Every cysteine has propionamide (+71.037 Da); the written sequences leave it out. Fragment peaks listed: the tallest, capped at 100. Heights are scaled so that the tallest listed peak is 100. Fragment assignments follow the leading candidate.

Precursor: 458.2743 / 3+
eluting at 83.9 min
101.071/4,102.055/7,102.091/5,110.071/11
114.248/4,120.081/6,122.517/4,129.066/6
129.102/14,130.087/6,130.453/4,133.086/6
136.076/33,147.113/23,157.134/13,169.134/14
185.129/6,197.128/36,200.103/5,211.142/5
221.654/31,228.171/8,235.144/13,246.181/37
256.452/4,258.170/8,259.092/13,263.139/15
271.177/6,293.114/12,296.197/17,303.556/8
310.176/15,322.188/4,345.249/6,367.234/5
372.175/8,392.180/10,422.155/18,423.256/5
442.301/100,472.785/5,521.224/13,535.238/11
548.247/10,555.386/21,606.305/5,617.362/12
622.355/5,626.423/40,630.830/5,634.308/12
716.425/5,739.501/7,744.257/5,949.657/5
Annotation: 102.055 (E immonium); 129.102 (y1-H2O); 130.087 (y1-NH3); 136.076 (Y immonium); 147.113 (y1); 157.134 (LA-CO internal); 169.134 (PV-CO internal); 185.129 (LA internal); 197.128 (PV internal); 211.142 (IP internal); 221.654 (y4(2+)); 228.171 (y2-H2O); 235.144 (a2); 246.181 (y2); 259.092 (EE internal); 263.139 (b2); 293.114 (YE internal); 296.197 (PVV internal); 345.249 (y3); 372.175 (EEL internal); 392.180 (b3); 422.155 (YEE internal); 442.301 (y4); 521.224 (b4); 535.238 (YEEL internal); 555.386 (y5); 626.423 (y6); 634.308 (b5); 739.501 (y7)
First choice: VYEELLAIPVVK, almost certain
Elemental formula: C66H109N13O18
Explained intensity: 77%
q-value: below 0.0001
From protein: Bifunctional glutamate/proline--tRNA ligase (EPRS1, A0AAA9TMZ2)
Location: 1202-1213
Species: Bos taurus
Residues whose order the peaks leave open: V1-Y2

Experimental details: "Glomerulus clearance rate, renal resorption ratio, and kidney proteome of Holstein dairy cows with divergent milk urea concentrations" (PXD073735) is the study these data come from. The sample comes from Bos taurus. The proteins had been digested by trypsin. What were the spectra measured on? Q Exactive HF.